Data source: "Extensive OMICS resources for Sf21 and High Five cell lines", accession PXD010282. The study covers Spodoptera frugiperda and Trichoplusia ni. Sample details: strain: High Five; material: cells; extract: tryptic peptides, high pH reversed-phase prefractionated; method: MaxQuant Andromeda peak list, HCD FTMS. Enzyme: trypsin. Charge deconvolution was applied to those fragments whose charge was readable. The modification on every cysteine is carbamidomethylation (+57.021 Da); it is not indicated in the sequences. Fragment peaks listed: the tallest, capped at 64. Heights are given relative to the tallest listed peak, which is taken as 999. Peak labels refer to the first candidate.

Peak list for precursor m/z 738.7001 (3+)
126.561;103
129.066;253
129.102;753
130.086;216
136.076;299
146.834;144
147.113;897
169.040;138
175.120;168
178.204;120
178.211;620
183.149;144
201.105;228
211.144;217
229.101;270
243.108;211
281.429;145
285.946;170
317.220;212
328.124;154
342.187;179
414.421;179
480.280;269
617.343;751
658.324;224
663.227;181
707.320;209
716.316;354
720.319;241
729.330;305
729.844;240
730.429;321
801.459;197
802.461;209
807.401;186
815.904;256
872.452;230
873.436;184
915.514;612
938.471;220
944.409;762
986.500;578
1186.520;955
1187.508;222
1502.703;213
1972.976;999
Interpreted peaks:
- y1, 147.113
- y3, 317.220
- y4, 480.280
- y5, 617.343
- y6, 730.429
- y7, 801.459
- y8, 915.514
- y13, 1502.703
- y14^2, 815.904
- y15^2, 872.452
- y17^2, 986.500
- b2, 129.066
- b3, 243.108
- b11, 1186.520
- b13^2, 707.320
- y1-H2O, 129.102
- y1-NH3, 130.086
- y14-NH3^2, 807.401
- internal PM-CO, 201.105
- internal PM, 229.101
- internal PML, 342.187
- imm Y, 136.076
Suggested sequence: GANPMLKDDEDLNAIHYAVK (confidence 99%)
Modifications: none; Formula: C96H152N26O32S; Calculated monoisotopic mass: 2213.0787 Da; Error: -0.1 ppm; Share of listed intensity explained: 56%; Cleavages seen: 13 of 19; From protein: Uncharacterized protein LOC113500911 (LOC113500911, A0A7E5WAG9); Location: 652-671; Protein's organism: Trichoplusia ni; Residues whose order the peaks leave open: G1-A2, P4-M5, D8-D11, A18-V19